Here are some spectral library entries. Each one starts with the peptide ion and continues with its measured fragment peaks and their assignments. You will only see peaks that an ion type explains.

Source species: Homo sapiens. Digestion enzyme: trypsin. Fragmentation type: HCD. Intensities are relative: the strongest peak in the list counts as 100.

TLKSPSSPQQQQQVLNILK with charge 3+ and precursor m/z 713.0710
-----
101.072 (I=18) [Imm-Q];
129.102 (I=100) [y1-18];
130.086 (I=17) [y1-17];
147.113 (I=28) [y1];
187.144 (I=39) [y3^2+];
197.128 (I=5) [b2-18];
215.139 (I=11) [b2];
244.165 (I=5) [y4^2+];
260.197 (I=16) [y2];
272.125 (I=8) [int(SPS)];
327.201 (I=9) [int(VLN)];
341.218 (I=11) [int(QVL)];
354.176 (I=10) [int(PQQ)];
430.266 (I=8) [b4];
487.323 (I=10) [y4];
600.406 (I=20) [y5];
699.469 (I=6) [y6];
701.382 (I=16) [b7];
926.495 (I=10) [b9];
955.594 (I=8) [y8]
-----
Confidence: very strong

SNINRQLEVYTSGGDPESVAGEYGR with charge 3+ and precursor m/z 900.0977
-----
102.055 (I=6) [Imm-E];
136.076 (I=53) [Imm-Y];
187.107 (I=11) [int(SV)];
199.107 (I=14) [int(PE-28)];
202.083 (I=16) [b2];
227.103 (I=19) [int(PE)];
232.141 (I=13) [y2];
296.125 (I=6) [int(PES-18)];
298.139 (I=5) [b3-17];
314.136 (I=5) [int(PES)];
317.109 (I=13) [int(SGGD)];
395.203 (I=25) [y3];
478.248 (I=13) [b8^2+];
519.271 (I=6) [b9-17^2+];
527.783 (I=19) [b9^2+];
532.757 (I=67) [y10^2+];
581.274 (I=30) [y5];
585.319 (I=6) [b5];
609.315 (I=5) [b10^2+];
652.306 (I=58) [y6];
694.355 (I=5) [b12-18^2+];
751.366 (I=17) [y7];
826.449 (I=13) [b7];
838.413 (I=30) [y8];
955.502 (I=34) [b8];
967.440 (I=7) [y9];
984.441 (I=6) [y19-18^2+];
1054.568 (I=51) [b9];
1064.505 (I=100) [y10];
1179.527 (I=14) [y11];
1217.631 (I=22) [b10];
1236.563 (I=7) [y12];
1293.558 (I=12) [y13];
1380.589 (I=11) [y14]
-----
Confidence: very strong

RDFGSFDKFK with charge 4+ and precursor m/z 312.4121
-----
112.087 (I=3) [Imm-R-17];
117.066 (I=3) [int(GS-28)];
120.081 (I=100) [Imm-F];
129.103 (I=17) [y1-18];
130.087 (I=7) [y1-17];
145.061 (I=1) [int(GS)];
147.113 (I=6) [y1];
201.101 (I=1) [b3-18^2+];
207.114 (I=13) [int(SF-28)];
235.109 (I=2) [int(SF)];
244.129 (I=5) [int(DK)];
254.125 (I=5) [b2-18];
255.109 (I=4) [b2-17];
272.136 (I=55) [b2];
276.170 (I=4) [y2-18];
294.181 (I=11) [y2];
342.690 (I=10) [y5^2+];
386.205 (I=6) [y6^2+];
405.713 (I=6) [y7-18^2+];
414.717 (I=4) [y7^2+];
419.204 (I=6) [b3];
422.276 (I=6) [y3];
537.304 (I=12) [y4];
684.374 (I=6) [y5]
-----
Confidence: very strong

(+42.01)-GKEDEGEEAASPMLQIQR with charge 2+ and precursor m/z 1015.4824
-----
102.055 (I=16) [Imm-E];
175.119 (I=91) [y1];
228.134 (I=16) [b2];
303.177 (I=64) [y2];
339.165 (I=63) [b3-18];
357.176 (I=24) [b3];
416.260 (I=23) [y3];
472.202 (I=66) [b4];
828.869 (I=14) [y15-17^2+];
885.493 (I=99) [y7];
972.529 (I=100) [y8];
1043.552 (I=65) [y9];
1114.609 (I=89) [y10];
1243.635 (I=59) [y11];
1673.780 (I=18) [y15]
-----
Confidence: very strong